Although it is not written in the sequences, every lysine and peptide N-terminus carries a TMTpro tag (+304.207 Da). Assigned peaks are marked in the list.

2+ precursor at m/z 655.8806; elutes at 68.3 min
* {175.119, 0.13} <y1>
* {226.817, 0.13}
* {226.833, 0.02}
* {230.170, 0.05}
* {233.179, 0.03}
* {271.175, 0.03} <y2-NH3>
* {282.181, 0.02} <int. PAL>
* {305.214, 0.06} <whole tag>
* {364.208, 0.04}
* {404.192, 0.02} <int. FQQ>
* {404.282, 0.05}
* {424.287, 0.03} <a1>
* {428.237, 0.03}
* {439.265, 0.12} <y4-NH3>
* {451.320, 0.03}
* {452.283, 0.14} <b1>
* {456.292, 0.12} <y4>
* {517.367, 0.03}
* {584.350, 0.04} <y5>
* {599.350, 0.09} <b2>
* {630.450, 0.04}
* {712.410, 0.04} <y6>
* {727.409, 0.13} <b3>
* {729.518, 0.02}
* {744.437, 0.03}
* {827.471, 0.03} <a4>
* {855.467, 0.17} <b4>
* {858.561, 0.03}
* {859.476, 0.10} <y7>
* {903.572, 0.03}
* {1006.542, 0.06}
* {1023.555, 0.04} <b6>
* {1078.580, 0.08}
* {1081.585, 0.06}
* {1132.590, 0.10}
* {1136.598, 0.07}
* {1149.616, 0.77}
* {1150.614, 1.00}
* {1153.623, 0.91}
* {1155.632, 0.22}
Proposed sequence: FFQQPALR (prob. 0.99)
Modifications: only the fixed ones; Elemental formula: C56[13C]7H96N14[15N]2O14; Error: -0.1 ppm; Share of listed intensity explained: 26%; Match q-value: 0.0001

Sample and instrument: Proteolytic enzyme: trypsin. Acquired on Orbitrap Fusion Lumos.